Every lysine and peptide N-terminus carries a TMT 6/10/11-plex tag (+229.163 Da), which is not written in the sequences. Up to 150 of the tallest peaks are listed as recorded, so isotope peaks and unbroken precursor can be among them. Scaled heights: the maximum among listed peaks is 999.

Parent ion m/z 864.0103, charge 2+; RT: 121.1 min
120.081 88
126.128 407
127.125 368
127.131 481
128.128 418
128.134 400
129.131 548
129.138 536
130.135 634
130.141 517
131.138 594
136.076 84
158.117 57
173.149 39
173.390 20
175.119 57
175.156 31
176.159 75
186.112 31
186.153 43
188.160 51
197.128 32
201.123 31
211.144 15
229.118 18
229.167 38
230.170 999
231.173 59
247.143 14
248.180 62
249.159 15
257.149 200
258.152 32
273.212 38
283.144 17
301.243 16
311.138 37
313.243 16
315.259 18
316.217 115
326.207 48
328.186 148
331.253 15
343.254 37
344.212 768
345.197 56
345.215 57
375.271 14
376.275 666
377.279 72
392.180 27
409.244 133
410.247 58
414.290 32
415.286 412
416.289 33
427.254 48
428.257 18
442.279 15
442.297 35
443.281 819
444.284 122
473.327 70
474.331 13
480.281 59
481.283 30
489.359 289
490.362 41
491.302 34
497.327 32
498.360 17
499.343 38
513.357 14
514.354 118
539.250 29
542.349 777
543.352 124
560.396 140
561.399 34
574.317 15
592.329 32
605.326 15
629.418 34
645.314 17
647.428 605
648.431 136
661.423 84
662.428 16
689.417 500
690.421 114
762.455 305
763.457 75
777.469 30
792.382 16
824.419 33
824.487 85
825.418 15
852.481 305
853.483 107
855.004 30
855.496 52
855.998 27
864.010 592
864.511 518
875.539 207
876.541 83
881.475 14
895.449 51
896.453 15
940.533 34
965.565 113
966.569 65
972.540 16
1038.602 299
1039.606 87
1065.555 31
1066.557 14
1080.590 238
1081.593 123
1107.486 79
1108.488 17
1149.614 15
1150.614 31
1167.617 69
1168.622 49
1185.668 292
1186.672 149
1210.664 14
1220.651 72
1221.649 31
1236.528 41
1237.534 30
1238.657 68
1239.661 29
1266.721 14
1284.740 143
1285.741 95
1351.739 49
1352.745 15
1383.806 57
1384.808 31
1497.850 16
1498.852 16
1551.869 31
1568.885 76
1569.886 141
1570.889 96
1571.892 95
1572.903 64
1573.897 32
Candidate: NVVFYLDSALK
Confidence: 99%
Mods: only the fixed ones; Formula: C76[13C]8H133N15[15N]2O21; Error: -0.6 ppm; Matched intensity: 85%; Cleavages seen: 10 of 10; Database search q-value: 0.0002; Species: Drosophila melanogaster; Order not shown by the fragments: none
Peak identities:
ion	m/z
imm. F	120.08
tag reporter	126.13
tag reporter	127.13
tag reporter	127.13
tag reporter	128.13
tag reporter	128.13
tag reporter	129.13
tag reporter	129.14
tag reporter	130.14
tag reporter	130.14
tag reporter	131.14
imm. Y	136.08
int. LD-CO	201.12
int. LD	229.12
whole tag	230.17
whole tag iso1	231.17
int. VF	247.14
int. FY-CO	283.14
int. FY	311.14
a1	316.22
b1	344.21
b1 iso1	345.22
y1	376.28
y1 iso1	377.28
int. YLD	392.18
a2	415.29
a2 iso1	416.29
b2	443.28
b2 iso1	444.28
y2	489.36
y2 iso1	490.36
a3	514.35
int. FYLD	539.25
b3	542.35
b3 iso1	543.35
y3	560.40
y3 iso1	561.40
y4-H2O	629.42
y4	647.43
y4 iso1	648.43
a4	661.42
a4 iso1	662.43
b4	689.42
b4 iso1	690.42
y5	762.46
y5 iso1	763.46
a5	824.49
b5	852.48
b5 iso1	853.48
precursor-H2O++	855.00
precursor-NH3++	855.50
precursor-NH3++ iso1	856.00
precursor++	864.01
precursor++ iso1	864.51
y6	875.54
y6 iso1	876.54
b6	965.57
b6 iso1	966.57
y7	1038.60
y7 iso1	1039.61
b7	1080.59
b7 iso1	1081.59
b8-H2O	1149.61
b8	1167.62
b8 iso1	1168.62
y8	1185.67
y8 iso1	1186.67
a9	1210.66
b9-H2O	1220.65
b9-H2O iso1	1221.65
b9	1238.66
b9 iso1	1239.66
y9-H2O	1266.72
y9	1284.74
y9 iso1	1285.74
b10	1351.74
b10 iso1	1352.75
y10	1383.81
y10 iso1	1384.81

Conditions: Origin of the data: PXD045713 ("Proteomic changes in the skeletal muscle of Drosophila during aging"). Sample organism: Drosophila melanogaster. Experimental condition: run type: fraction series; strain: w1118; material: thorax (skeletal muscle), male; mixed conditions: age 1 week and 8 weeks; fraction: 9. enzyme=trypsin. Recorded with HCD fragmentation (instrument: Orbitrap Fusion).